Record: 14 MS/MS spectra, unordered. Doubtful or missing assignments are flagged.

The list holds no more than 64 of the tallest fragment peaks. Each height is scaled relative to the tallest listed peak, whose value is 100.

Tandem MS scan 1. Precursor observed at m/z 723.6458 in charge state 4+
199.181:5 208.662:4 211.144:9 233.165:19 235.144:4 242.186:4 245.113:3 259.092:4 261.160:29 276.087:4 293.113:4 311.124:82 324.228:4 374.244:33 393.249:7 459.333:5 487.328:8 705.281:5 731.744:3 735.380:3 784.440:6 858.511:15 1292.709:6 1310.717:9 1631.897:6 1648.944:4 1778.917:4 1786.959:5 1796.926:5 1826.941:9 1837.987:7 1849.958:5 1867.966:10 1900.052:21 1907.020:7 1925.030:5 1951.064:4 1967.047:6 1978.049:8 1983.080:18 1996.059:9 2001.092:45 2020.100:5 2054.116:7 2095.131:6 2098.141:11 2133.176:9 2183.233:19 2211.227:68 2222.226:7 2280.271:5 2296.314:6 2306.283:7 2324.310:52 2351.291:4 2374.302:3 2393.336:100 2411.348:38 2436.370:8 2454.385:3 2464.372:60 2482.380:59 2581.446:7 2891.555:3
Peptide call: FLLLKGADINAPDKH(ox)HITPLLSAVYE
Assignment confidence: 25%
Other contenders: FLLLKGADINAPDKHH(ox)ITPLLSAVYE (25%); FLLLKGADINAP(ox)DKHHITPLLSAVYE (20%)
The doubt is over which residue is modified.
Neutral mass: 2890.554 Da
Labelled peaks, taking the likeliest candidate:
y2	311.124
b2	261.160
b3	374.244
b4	487.328
b8	858.511
b16	1786.959
b17	1900.052
b18	2001.092
b19	2098.141
b20	2211.227
b21	2324.310
b22	2411.348
b23	2482.380
b24	2581.446
y2-H2O	293.113
b15-H2O	1631.897
b18-H2O	1983.080
b21-H2O	2306.283
b22-H2O	2393.336
b23-H2O	2464.372
a2	233.165
a4	459.333
a20	2183.233
a21	2296.314
a23	2454.385
p	2891.555
int PL	211.144
int LK	242.186
int PLL	324.228

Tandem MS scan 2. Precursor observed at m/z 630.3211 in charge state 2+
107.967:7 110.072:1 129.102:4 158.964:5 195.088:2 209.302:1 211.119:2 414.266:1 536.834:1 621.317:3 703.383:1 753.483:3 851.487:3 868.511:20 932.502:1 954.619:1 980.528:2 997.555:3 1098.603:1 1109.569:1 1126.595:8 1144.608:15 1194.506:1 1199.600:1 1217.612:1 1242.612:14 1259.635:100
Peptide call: ARIRQKDEED
Assignment confidence: 90%
Other contenders: none found
Mods: none; Chemical formula: C50H86N18O20; Source protein: AH receptor-interacting protein (AIP, O00170); Taxon: Homo sapiens; Neutral mass: 1258.628 Da
Labelled peaks:
b6	753.483
b7	868.511
b8	997.555
b9	1126.595
b2-NH3	211.119
b7-NH3	851.487
b8-NH3	980.528
b9-NH3	1109.569
a9	1098.603
p-H2O^2+	621.317
p	1259.635

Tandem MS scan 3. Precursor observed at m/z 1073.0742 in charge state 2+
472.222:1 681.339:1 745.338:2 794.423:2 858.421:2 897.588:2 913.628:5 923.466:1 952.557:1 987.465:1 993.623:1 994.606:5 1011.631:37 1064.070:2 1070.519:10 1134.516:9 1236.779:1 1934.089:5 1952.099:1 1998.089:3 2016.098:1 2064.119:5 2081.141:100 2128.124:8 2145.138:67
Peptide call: GLKRLAK(me3)SDPM(ox)VQC(cam)IIEE
Assignment confidence: 20%
Other contenders: GLK(me3)RLAKSDPM(ox)VQC(cam)IIEE (15%)
The doubt is over which residue is modified.
Neutral mass: 2144.134 Da
Labelled peaks, taking the likeliest candidate:
y9	1134.516
b9	1011.631
b17	1998.089
y9-CH4SO	1070.519
y12-NH3^2+	745.338
b9-H2O	993.623
b9-NH3	994.606
b17-CH4SO	1934.089
p-H2O^2+	1064.070
p	2145.138
int PM(ox)VQ	472.222

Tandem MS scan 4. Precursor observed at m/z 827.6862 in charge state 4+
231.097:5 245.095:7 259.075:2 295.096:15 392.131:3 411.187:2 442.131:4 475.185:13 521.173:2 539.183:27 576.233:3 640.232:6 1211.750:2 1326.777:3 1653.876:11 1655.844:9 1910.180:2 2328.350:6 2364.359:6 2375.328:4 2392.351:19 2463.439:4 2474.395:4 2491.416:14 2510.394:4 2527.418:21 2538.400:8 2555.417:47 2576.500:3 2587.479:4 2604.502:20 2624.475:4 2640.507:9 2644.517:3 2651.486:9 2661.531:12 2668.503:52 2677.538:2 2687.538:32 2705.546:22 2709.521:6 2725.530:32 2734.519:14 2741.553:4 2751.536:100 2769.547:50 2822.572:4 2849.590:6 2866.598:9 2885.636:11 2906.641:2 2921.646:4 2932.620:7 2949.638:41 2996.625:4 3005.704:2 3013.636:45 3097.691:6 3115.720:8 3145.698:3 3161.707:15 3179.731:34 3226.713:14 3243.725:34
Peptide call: KGAIRLLM(ox)RRDKTLKIC(cam)ANHYITPM(diox)ME
Assignment confidence: 20%
Other contenders: KGAIRLLM(ox)RRDKTLKIC(cam)ANHYITPMM(diox)E (15%)
The doubt is over which residue is modified.
Neutral mass: 3306.716 Da
Labelled peaks, taking the likeliest candidate:
y3	442.131
y4	539.183
y5	640.232
b10	1211.750
b11	1326.777
b16	1910.180
b20	2392.351
b21	2555.417
b22	2668.503
b23	2769.547
b24	2866.598
y4-H2O	521.173
b20-CH4SO	2328.350
b20-NH3	2375.328
b21-CH4SO	2491.416
b21-NH3	2538.400
b22-CH4SO	2604.502
b22-NH3	2651.486
b23-CH4SO	2705.546
b23-H2O	2751.536
b24-NH3	2849.590
a20	2364.359
a21	2527.418
a22	2640.507
a23	2741.553
int PM(diox)M	392.131

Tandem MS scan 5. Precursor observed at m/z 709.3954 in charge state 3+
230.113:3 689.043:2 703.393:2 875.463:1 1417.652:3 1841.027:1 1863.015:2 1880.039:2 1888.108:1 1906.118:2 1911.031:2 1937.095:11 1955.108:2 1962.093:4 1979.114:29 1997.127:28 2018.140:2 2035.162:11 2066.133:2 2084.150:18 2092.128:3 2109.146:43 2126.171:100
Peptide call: TQLAVC(cam)QQRIRRQLARE
Assignment confidence: 50%
Other contenders: none found
Neutral mass: 2125.164 Da
Labelled peaks:
b2	230.113
b16	1979.114
y15-NH3	1880.039
b16-NH3	1962.093
p-H2O^3+	703.393
p	2126.171

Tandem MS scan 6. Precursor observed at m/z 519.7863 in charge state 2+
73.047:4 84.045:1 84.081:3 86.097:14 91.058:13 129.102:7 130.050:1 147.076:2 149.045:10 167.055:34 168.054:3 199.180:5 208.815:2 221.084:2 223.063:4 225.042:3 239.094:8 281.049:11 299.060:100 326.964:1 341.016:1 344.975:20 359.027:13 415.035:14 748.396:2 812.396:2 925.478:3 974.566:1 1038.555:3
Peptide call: ILKKFM(ox)DQ
Assignment confidence: 75%
Other contenders: none found
Neutral mass: 1037.558 Da
Labelled peaks:
y1	147.076
y6	812.396
y7	925.478
y1-NH3	130.050
y6-CH4SO	748.396
a2	199.180
immonium Q-NH3	84.045
immonium K-NH3	84.081
immonium L/I	86.097

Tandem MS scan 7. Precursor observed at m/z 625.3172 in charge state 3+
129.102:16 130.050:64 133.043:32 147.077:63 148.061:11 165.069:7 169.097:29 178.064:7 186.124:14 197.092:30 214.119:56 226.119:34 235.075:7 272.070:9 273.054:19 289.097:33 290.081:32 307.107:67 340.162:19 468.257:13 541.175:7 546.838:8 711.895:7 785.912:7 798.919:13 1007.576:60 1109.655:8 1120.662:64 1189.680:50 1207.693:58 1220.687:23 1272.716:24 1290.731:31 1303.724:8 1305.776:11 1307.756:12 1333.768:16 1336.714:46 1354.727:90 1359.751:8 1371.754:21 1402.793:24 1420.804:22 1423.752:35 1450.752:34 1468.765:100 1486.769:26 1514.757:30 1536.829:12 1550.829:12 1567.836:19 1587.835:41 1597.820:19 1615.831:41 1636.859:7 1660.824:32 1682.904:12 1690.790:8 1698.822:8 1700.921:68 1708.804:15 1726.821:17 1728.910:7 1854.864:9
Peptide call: VNPQNKAARLQISM(ox)C(cam)Q
Assignment confidence: 90%
Other contenders: none found
Mods: oxidation on M14 and carbamidomethylation on C15; Chemical formula: C76H132N26O25S2; Source protein: Peptidyl-prolyl cis-trans isomerase FKBP5 (FKBP5, Q13451); Taxon: Homo sapiens; Neutral mass: 1872.930 Da
Labelled peaks:
y1	147.077
y2	307.107
y4	541.175
y14	1660.824
b2	214.119
b11	1220.687
b12	1333.768
b13	1420.804
b14	1567.836
y1-NH3	130.050
y2-H2O	289.097
y2-NH3	290.081
b2-NH3	197.092
b13-H2O	1402.793
a2	186.124
a12	1305.776
int NPQ	340.162
int PQNK	468.257
immonium C(cam)	133.043

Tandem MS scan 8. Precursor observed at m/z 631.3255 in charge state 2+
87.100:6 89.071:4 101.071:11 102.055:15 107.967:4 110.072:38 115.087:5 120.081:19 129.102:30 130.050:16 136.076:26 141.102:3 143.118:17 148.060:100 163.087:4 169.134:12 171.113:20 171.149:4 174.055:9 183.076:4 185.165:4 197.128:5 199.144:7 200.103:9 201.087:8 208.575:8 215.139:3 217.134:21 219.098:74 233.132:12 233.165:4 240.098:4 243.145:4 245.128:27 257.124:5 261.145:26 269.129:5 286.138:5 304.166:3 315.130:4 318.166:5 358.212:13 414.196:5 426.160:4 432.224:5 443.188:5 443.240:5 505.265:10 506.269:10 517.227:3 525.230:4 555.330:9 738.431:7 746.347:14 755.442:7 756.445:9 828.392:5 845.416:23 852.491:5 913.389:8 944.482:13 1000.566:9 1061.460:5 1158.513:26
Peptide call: W(kyn)LQQADVVVAE
Assignment confidence: 90%
Other contenders: none found
Mods: oxidation to kynurenine on W1; Chemical formula: C56H88N14O19; Source protein: 5-hydroxymethyl-dUMP N-hydrolase (DNPH1, O43598); Taxon: Homo sapiens; Neutral mass: 1260.636 Da
Labelled peaks:
y1	148.060
y2	219.098
y3	318.166
b2	304.166
b3	432.224
b6	746.347
b7	845.416
b8	944.482
y1-H2O	130.050
y2-H2O	201.087
b7-NH3	828.392
a1	163.087
int ADV	286.138
int QAD	315.130
int QADV	414.196
int QQAD	443.188
immonium Q	101.071
immonium E	102.055

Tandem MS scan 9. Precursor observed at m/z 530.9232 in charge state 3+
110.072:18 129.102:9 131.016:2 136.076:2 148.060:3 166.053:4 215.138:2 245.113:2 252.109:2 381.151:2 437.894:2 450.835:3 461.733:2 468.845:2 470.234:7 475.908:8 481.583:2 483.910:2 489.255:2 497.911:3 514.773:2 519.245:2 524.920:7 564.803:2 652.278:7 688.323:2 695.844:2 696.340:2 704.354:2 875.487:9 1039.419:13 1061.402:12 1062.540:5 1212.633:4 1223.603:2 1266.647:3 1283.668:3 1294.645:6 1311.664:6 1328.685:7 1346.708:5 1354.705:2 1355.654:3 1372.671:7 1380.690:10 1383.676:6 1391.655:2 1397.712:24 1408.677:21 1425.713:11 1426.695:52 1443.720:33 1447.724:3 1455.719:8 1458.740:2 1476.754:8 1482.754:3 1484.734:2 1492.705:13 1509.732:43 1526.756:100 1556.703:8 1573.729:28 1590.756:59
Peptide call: HNERDRRIYANM(ox)
Assignment confidence: 65%
Other contenders: none found
Neutral mass: 1589.748 Da
Labelled peaks:
y1	166.053
b2	252.109
b3	381.151
b5	652.278
b10	1311.664
b11	1425.713
y7-CH4SO	875.487
y7-NH3^2+	461.733
b4-H2O	519.245
b9-NH3	1223.603
b10-NH3	1294.645
b11-NH3	1408.677
b11-H2O^2+	704.354
a10	1283.668
a11	1397.712
p-H2O^3+	524.920
p	1590.756
immonium H	110.072
immonium Y	136.076

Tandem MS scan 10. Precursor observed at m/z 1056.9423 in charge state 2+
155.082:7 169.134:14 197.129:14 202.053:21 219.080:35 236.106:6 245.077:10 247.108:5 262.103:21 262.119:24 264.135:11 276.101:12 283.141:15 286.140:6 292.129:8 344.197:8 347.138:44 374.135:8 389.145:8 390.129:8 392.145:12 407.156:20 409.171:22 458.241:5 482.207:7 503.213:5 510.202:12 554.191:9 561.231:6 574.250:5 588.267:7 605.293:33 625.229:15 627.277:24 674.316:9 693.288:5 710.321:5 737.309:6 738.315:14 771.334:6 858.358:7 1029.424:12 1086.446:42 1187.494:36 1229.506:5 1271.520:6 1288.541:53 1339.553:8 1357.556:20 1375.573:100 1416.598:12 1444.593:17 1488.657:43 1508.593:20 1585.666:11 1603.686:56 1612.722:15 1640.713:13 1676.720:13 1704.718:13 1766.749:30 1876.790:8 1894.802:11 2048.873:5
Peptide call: none found
Neutral mass: 2111.870 Da

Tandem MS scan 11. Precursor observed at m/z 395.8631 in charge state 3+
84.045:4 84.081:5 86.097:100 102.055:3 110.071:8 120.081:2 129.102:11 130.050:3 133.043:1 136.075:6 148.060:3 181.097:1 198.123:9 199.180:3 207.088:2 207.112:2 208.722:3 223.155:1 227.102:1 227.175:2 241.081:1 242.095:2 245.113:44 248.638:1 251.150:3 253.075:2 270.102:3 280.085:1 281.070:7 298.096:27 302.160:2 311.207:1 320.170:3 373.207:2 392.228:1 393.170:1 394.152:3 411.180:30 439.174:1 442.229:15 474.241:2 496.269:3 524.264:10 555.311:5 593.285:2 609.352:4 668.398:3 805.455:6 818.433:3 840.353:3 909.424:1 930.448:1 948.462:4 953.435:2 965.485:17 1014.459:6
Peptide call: no reliable match
Neutral mass: 1184.567 Da

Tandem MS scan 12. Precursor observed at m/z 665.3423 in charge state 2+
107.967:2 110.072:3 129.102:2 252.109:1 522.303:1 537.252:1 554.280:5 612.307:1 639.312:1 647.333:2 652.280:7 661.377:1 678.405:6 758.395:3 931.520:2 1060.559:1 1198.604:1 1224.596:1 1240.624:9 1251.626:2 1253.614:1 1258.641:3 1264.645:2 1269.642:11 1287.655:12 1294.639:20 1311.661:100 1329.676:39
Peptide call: HNERDRRIYA
Assignment confidence: 90%
Other contenders: none found
Mods: none; Chemical formula: C55H88N22O17; Source protein: Peptidyl-prolyl cis-trans isomerase FKBP5 (FKBP5, Q13451); Taxon: Homo sapiens; Neutral mass: 1328.670 Da
Labelled peaks:
y4	522.303
y5	678.405
b2	252.109
b4	537.252
b5	652.280
b9	1240.624
y5-NH3	661.377
y7-H2O	931.520
b9-NH3^2+	612.307
p	1329.676
immonium H	110.072

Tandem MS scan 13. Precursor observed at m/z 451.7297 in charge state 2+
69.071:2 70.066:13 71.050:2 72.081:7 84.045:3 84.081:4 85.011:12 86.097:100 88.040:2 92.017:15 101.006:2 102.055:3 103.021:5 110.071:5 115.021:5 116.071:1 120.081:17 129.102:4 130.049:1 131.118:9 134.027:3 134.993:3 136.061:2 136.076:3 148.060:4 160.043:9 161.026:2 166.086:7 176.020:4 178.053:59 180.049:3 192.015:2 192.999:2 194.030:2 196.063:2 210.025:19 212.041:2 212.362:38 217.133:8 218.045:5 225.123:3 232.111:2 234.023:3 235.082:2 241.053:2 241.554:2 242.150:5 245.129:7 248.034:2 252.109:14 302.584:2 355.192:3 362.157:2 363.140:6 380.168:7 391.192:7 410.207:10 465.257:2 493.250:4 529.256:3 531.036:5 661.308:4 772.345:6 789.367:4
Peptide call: IQNHPFF
Assignment confidence: 40%
Other contenders: none found
Neutral mass: 901.445 Da
Labelled peaks:
y1	166.086
y3	410.207
y5	661.308
y6	789.367
b2	242.150
b4	493.250
y4-H2O	529.256
y6-NH3	772.345
b2-NH3	225.123
a4	465.257
int QNH	380.168
immonium P	70.066
immonium Q-NH3	84.045
immonium L/I	86.097
immonium H	110.071
immonium F	120.081

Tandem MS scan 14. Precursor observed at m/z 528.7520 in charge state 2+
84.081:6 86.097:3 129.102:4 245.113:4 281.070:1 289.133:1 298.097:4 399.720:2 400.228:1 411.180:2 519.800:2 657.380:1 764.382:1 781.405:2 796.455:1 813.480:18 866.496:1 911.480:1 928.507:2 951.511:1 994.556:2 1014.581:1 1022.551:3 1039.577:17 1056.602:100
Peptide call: no reliable match
Neutral mass: 1055.489 Da

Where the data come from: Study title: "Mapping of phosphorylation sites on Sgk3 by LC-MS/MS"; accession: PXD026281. The sample was obtained from Homo sapiens. The study maps phosphorylation sites on recombinant human Sgk3 kinase purified from two expression hosts, insect Sf9 cells and human HEK 293T cells, to check stimulation loop, turn motif and hydrophobic motif phosphorylation. Each purified protein was digested with GluC and analysed by LC-MS/MS. The protease used was Glu-C. The data come from Q Exactive. Fragment peaks have been charge-reduced to 1+ wherever their charge could be determined.